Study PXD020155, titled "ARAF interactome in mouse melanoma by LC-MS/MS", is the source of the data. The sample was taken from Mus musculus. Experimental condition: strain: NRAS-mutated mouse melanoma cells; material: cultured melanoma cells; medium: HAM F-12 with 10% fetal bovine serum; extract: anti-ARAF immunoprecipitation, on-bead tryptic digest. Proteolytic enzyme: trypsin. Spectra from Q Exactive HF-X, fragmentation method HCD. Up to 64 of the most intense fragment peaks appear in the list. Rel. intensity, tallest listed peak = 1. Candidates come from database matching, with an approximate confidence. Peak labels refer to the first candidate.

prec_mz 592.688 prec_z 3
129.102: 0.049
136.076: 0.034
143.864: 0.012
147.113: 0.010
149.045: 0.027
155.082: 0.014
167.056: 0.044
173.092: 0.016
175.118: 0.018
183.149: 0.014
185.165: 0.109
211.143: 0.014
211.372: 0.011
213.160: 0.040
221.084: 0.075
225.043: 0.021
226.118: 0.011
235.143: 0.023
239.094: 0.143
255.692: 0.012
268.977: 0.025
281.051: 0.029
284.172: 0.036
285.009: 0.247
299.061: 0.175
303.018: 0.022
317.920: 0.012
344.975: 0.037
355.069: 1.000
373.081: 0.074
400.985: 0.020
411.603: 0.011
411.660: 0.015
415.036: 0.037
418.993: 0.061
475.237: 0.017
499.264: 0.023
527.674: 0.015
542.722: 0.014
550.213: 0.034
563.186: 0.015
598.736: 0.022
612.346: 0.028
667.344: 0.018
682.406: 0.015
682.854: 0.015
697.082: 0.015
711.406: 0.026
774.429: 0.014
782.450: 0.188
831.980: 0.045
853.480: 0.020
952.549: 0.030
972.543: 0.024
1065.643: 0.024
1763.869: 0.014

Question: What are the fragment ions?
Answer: 147.11 y1; 284.17 y2; 499.26 y4; 612.35 y5; 711.41 y6; 682.41 y12++; 782.45 y14++; 831.98 y15++; 213.16 b2; 853.48 b8; 952.55 b9; 1065.64 b10; 129.10 y1-H2O; 185.17 a2

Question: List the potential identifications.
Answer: IVAEIRGNVLVLSQHK (secure, 99%)

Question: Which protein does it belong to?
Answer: Pumilio homolog 1 (Pum1, Q80U78), residues 1064 to 1079.

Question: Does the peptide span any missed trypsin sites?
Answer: Cleavage did not occur after R6; the total is 1.